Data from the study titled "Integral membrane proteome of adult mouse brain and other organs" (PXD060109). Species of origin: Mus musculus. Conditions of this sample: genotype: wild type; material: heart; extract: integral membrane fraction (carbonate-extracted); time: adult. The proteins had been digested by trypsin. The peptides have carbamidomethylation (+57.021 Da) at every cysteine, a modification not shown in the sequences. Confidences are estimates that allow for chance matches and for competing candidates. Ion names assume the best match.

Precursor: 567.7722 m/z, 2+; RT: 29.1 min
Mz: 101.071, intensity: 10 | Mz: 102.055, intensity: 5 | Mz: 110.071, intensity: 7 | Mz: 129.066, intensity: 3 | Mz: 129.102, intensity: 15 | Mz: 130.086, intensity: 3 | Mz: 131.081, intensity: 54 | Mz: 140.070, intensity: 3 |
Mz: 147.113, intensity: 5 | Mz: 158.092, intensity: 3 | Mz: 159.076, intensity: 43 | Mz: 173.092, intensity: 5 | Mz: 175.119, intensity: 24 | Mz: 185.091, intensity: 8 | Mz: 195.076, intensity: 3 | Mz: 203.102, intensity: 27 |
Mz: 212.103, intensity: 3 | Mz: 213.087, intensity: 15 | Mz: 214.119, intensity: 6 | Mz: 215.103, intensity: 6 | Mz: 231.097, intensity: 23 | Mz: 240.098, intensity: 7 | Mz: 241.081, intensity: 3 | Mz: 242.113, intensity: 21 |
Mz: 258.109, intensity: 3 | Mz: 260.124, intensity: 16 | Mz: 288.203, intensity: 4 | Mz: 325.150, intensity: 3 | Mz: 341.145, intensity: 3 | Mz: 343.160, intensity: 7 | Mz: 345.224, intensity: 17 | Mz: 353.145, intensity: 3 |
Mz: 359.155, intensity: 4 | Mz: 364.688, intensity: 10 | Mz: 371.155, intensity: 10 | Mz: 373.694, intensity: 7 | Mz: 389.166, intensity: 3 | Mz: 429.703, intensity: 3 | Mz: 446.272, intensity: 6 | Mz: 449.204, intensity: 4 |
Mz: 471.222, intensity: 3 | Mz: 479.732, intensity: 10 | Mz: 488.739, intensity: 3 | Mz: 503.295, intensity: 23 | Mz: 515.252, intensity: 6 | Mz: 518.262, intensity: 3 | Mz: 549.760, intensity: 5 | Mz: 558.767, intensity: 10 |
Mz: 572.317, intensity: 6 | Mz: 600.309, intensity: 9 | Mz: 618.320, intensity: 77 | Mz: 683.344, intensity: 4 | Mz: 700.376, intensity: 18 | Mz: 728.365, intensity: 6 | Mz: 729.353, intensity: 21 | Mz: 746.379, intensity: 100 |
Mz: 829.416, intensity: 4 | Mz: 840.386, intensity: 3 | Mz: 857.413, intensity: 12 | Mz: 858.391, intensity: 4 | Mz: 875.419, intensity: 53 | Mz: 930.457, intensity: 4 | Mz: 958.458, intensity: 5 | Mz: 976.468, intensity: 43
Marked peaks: 175.119 = y1 | 288.203 = y2 | 345.224 = y3 | 446.272 = y4 | 503.295 = y5 | 618.320 = y6 | 746.379 = y7 | 373.694 = y7^2+ | 875.419 = y8 | 976.468 = y9 | 488.739 = y9^2+ | 159.076 = b2 | 260.124 = b3 | 389.166 = b4 | 158.092 = y1-NH3 | 600.309 = y6-H2O | 728.365 = y7-H2O | 729.353 = y7-NH3 | 364.688 = y7-H2O^2+ | 857.413 = y8-H2O | 858.391 = y8-NH3 | 429.703 = y8-NH3^2+ | 958.458 = y9-H2O | 479.732 = y9-H2O^2+ | 515.252 = y10-H2O^2+ | 242.113 = b3-H2O | 371.155 = b4-H2O | 131.081 = a2 | 558.767 = precursor-H2O^2+ | 173.092 = internal AT | 203.102 = internal TE-CO | 213.087 = internal TE-H2O | 231.097 = internal TE | 240.098 = internal EQ-H2O | 258.109 = internal EQ | 341.145 = internal TEQ-H2O | 359.155 = internal TEQ | 101.071 = Q immonium | 102.055 = E immonium
Peptide call: SATEQS[+27.9949]GTGIR [0.90]
PTMs: formylation on S6
Formula: C44H75N15O20
Theoretical neutral mass: 1133.5313 Da
Matched intensity: 84%
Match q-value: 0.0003